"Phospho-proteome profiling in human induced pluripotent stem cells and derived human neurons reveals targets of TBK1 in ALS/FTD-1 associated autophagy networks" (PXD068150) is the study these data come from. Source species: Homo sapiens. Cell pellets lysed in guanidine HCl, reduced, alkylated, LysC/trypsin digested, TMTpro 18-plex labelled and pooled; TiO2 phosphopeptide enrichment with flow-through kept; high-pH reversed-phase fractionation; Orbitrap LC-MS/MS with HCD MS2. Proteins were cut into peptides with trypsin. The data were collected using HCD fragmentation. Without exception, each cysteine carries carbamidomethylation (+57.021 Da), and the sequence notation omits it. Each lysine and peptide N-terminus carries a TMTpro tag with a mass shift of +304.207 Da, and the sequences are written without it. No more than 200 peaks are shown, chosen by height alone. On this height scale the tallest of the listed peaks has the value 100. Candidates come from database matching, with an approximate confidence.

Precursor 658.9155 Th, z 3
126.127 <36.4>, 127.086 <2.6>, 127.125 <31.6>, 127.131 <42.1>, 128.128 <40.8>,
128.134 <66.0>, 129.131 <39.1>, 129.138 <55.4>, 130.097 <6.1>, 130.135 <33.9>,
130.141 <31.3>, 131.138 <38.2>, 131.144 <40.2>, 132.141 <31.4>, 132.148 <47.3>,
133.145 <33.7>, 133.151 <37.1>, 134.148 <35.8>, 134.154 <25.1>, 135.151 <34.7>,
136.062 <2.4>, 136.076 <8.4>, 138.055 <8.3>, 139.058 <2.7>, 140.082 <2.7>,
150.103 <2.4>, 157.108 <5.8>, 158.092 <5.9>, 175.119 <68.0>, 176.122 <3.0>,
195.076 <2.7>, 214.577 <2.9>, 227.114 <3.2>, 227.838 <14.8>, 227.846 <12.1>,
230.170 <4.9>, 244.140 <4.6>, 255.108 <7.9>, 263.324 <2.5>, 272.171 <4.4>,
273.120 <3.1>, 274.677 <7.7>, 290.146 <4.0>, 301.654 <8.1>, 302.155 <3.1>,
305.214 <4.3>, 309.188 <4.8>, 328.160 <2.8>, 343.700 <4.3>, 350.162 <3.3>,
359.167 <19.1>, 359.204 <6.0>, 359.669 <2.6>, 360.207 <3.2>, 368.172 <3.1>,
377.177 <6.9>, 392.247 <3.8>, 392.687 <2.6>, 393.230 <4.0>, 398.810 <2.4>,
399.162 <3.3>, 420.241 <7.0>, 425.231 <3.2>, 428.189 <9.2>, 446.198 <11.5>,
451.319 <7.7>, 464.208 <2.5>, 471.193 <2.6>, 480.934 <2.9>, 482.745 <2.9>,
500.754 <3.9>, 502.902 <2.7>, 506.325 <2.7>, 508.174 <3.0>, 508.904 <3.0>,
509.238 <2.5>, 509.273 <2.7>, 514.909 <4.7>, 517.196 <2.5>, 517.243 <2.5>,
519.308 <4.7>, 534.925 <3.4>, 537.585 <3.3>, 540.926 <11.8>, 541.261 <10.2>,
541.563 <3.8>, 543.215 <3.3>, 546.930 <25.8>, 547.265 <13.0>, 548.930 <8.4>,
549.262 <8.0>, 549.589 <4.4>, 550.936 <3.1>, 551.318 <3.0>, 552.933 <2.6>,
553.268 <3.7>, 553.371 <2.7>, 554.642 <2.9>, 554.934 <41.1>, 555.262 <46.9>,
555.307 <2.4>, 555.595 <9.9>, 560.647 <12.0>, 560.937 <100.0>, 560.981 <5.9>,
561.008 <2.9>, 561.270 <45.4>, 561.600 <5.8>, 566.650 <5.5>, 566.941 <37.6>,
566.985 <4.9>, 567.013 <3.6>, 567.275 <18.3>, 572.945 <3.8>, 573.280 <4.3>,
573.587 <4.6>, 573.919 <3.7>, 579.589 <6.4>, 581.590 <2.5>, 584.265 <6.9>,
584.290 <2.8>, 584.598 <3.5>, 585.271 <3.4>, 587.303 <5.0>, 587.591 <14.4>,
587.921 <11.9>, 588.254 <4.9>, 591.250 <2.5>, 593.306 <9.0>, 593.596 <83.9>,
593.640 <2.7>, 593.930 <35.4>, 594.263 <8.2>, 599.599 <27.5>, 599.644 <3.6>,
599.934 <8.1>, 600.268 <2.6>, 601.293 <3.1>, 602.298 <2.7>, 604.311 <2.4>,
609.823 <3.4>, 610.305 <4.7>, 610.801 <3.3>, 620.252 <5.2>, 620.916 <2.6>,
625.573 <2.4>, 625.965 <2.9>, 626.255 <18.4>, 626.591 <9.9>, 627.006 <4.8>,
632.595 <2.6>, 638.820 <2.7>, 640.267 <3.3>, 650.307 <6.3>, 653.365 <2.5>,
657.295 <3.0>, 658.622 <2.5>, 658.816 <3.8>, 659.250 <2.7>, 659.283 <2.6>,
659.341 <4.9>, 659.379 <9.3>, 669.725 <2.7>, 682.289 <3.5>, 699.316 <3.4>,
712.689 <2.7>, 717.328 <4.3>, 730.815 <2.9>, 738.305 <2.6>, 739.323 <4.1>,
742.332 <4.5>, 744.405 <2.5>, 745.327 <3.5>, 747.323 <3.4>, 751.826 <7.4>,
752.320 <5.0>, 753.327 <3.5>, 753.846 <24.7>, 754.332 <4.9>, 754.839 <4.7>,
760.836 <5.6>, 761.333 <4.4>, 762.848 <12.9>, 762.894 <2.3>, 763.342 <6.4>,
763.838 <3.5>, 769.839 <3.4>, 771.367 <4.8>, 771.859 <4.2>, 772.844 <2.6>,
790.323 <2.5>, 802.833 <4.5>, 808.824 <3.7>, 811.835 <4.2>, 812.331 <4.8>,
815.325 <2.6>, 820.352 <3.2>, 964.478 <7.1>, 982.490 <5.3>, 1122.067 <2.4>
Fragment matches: 126.13 reporter ion, 127.13 reporter ion, 127.13 reporter ion, 128.13 reporter ion, 128.13 reporter ion, 129.13 reporter ion, 129.14 reporter ion, 130.14 reporter ion, 130.14 reporter ion, 131.14 reporter ion, 131.14 reporter ion, 132.14 reporter ion, 132.15 reporter ion, 133.15 reporter ion, 133.15 reporter ion, 134.15 reporter ion, 134.15 reporter ion, 135.15 reporter ion, 136.08 Y immonium, 157.11 y1-H2O, 158.09 y1-NH3, 175.12 y1, 176.12 y1 13C, 273.12 y2-NH3, 274.68 b2^2, 290.15 y2, 301.65 y5-H3PO4^2, 302.16 y5-H3PO4^2 13C, 305.21 cleaved tag, 309.19 b3-H3PO4^2, 359.17 y3-H2O, 377.18 y3, 392.25 b1, 392.69 b4-H3PO4^2, 446.20 y4-H3PO4, 626.26 p-H3PO4^3, 626.59 p-H3PO4^3 13C, 717.33 y6-H3PO4
Peptide matches:
1) SRS(ph)S(ph)YDDRS(ph)SDR [55%]
2) SRS(ph)SY(ph)DDRS(ph)SDR [25%]
3) SRSS(ph)Y(ph)DDRS(ph)SDR [5%]
Source protein: Dual specificity protein kinase CLK2 (CLK2, P49760)
Location: 55-66
Taxon: Homo sapiens